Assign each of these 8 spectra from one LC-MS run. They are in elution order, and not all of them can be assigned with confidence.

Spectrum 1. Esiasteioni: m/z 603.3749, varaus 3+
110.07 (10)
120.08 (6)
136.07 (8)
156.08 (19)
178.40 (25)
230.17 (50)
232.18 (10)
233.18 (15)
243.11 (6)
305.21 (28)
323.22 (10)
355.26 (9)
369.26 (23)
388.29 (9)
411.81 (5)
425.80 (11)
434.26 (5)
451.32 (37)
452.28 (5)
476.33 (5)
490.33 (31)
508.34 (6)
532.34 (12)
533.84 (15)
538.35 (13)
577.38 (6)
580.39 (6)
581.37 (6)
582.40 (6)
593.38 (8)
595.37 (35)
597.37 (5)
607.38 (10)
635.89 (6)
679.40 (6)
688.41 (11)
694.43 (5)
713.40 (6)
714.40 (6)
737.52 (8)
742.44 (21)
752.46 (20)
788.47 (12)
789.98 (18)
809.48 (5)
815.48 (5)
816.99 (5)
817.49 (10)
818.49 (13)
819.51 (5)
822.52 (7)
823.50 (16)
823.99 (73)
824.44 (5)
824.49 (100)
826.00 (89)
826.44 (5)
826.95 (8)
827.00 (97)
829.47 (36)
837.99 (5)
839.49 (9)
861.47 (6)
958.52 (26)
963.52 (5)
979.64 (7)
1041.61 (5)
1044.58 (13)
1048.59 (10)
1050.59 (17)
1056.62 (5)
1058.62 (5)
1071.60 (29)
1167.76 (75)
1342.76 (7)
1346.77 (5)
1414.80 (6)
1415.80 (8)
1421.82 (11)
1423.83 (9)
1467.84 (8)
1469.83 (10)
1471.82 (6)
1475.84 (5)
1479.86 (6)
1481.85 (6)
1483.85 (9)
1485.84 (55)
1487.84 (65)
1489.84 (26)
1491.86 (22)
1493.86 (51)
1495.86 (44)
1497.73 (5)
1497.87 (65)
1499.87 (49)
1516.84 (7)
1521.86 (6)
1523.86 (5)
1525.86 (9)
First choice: [TMTpro]-K[TMTpro]LESQYK[TMTpro]
Probability: 65%
Interpreted peaks: 305.21 tag ion, 369.26 b1^2, 425.80 b2^2, 451.32 y1, 490.33 b3^2, 533.84 b4^2, 597.37 prec-H2O^3, 679.40 b6^2, 737.52 b1, 742.44 y3, 829.47 y4, 958.52 y5, 979.64 b3, 1071.60 y6

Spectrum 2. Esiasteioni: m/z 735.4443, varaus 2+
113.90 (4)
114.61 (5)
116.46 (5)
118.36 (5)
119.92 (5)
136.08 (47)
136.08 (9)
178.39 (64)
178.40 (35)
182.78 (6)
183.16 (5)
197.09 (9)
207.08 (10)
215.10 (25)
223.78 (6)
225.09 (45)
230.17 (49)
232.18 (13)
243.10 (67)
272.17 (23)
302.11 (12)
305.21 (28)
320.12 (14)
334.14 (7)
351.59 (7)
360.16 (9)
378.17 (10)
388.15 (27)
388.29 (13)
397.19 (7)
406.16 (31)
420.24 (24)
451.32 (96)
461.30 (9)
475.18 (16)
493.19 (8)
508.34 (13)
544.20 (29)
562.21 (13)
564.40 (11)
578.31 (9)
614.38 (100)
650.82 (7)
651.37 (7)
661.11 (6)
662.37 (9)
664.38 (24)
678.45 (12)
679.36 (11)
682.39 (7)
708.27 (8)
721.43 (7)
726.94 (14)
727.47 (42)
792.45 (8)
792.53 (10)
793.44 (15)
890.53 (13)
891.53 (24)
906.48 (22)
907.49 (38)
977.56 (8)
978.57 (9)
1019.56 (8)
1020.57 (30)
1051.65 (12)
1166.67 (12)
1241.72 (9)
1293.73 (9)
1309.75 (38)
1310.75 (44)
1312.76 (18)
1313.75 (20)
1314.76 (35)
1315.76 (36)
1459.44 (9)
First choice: [TMTpro]-DGTTLNIK[TMTpro]
Probability: 80%
Interpreted peaks: 305.21 tag ion, 420.24 b1, 451.32 y1, 564.40 y2, 578.31 b3, 651.37 a4, 678.45 y3, 679.36 b4, 726.94 prec-NH3^2, 792.45 b5, 906.48 b6, 1019.56 b7

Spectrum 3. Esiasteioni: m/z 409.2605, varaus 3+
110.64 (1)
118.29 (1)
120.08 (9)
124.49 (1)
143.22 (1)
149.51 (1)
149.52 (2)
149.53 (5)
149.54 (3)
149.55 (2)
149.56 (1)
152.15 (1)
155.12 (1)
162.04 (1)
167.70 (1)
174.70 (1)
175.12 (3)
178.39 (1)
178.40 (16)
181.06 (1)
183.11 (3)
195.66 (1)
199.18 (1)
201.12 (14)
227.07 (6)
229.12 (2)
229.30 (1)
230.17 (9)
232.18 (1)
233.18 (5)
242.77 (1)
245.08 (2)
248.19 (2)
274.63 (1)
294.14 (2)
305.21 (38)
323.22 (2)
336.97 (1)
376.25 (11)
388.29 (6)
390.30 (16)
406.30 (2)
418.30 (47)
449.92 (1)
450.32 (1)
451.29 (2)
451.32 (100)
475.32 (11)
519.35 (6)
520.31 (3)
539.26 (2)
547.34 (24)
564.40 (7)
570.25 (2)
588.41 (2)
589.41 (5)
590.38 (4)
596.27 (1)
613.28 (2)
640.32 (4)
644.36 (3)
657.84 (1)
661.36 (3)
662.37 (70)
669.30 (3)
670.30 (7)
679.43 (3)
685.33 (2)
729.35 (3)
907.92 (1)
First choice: no confident match

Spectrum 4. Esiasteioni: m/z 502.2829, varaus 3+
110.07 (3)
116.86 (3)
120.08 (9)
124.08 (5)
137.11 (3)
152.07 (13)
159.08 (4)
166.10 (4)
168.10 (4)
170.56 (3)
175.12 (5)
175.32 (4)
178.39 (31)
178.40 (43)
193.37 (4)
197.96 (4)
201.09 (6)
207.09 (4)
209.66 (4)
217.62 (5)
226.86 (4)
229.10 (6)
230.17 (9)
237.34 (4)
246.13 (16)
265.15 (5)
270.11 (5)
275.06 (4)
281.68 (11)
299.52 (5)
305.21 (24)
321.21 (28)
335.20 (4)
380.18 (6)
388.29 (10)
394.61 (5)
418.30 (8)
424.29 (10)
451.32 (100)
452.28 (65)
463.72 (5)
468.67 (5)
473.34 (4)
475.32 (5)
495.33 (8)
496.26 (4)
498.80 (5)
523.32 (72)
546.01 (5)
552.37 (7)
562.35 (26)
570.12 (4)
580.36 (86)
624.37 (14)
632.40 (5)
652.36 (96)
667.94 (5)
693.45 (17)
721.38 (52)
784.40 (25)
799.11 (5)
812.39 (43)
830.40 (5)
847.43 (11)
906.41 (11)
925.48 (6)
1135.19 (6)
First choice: unassigned

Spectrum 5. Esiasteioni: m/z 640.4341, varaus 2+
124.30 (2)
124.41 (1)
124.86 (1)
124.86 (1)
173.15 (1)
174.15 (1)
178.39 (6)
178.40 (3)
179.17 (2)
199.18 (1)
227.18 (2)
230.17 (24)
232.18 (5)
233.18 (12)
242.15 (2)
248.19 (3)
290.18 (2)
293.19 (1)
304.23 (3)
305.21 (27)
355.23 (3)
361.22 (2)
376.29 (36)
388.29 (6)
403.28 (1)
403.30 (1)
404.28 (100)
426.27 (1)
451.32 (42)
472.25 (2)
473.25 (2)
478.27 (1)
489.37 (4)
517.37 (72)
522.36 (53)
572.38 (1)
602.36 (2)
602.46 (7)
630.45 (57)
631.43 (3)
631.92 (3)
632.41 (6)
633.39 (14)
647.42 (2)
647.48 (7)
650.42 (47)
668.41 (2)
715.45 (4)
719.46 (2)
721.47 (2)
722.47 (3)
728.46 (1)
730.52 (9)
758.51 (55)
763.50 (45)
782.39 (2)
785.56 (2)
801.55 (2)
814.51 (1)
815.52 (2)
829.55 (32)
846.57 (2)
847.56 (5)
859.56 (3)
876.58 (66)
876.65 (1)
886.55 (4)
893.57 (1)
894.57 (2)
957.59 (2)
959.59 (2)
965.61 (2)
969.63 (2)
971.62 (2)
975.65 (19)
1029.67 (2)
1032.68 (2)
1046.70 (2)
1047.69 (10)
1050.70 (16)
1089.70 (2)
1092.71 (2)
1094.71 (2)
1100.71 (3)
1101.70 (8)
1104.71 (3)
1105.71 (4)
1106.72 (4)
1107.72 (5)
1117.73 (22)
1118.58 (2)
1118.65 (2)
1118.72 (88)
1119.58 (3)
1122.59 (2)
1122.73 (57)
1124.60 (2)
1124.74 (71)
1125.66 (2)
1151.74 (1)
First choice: [TMTpro]-VILGAAK[TMTpro]
Probability: 50%
Interpreted peaks: 199.18 int(IL-CO), 227.18 int(IL), 242.15 int(LGA), 305.21 tag ion, 355.23 int(ILGA), 376.29 a1, 404.28 b1, 451.32 y1, 489.37 a2, 517.37 b2, 522.36 y2, 602.46 a3, 630.45 b3, 631.43 prec-H2O^2, 631.92 prec-NH3^2, 632.41 y4-H2O, 633.39 y4-NH3, 650.42 y4, 730.52 a5, 758.51 b5, 763.50 y5, 801.55 a6, 829.55 b6, 859.56 y6-NH3, 876.58 y6

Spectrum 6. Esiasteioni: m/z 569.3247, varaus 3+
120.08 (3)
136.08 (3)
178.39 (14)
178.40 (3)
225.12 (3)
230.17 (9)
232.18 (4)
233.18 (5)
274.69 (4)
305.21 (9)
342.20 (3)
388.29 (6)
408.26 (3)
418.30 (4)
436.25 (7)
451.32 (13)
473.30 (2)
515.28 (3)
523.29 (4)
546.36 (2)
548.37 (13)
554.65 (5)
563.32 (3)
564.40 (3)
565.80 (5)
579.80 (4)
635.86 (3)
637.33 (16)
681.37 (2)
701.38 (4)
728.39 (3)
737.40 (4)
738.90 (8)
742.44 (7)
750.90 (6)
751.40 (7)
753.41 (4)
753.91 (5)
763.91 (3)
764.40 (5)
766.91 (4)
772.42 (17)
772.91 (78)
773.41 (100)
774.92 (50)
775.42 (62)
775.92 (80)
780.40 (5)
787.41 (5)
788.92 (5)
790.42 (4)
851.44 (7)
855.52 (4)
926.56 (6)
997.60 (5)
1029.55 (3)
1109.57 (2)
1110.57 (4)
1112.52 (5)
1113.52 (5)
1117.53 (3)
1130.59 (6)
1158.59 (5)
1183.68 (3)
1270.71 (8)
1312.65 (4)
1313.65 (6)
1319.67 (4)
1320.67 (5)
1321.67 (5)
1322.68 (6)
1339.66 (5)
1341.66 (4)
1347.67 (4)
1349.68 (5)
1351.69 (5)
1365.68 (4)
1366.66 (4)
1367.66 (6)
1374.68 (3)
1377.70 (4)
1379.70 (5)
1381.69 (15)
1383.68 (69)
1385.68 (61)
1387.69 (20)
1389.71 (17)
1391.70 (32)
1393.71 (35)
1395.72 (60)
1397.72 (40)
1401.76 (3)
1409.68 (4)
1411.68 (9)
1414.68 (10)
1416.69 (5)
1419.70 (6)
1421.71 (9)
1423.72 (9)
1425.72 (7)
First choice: none found

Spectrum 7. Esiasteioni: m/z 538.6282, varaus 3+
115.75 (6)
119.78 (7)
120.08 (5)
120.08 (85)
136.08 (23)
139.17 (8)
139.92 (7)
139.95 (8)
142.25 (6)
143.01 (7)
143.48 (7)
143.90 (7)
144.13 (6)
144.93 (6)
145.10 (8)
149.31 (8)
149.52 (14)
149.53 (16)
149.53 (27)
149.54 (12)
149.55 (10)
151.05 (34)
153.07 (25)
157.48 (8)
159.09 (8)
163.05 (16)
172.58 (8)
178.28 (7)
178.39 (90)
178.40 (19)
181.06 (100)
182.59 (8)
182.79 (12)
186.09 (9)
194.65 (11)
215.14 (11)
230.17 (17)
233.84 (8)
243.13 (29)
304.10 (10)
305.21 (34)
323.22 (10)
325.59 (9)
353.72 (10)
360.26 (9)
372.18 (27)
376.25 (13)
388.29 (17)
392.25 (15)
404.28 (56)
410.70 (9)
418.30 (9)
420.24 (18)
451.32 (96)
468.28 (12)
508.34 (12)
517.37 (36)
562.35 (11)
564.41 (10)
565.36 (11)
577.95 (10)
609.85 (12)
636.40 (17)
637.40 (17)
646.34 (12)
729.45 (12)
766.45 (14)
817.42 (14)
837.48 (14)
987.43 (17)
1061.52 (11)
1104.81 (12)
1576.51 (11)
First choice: unknown

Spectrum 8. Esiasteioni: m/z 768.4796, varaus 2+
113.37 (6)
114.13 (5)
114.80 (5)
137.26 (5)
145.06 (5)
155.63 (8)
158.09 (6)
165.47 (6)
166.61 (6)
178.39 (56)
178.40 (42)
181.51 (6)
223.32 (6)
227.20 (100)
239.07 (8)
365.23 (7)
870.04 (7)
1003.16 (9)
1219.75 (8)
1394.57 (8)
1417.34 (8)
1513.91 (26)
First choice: no reliable match

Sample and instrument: Sample organism: Saccharomyces cerevisiae. Sample conditions: strain: W303; material: cells; genotype: wild type; medium: YEPD (yeast extract, peptone, glucose); method: TMT isobaric labelling. Digested with trypsin. Fragmentation: HCD.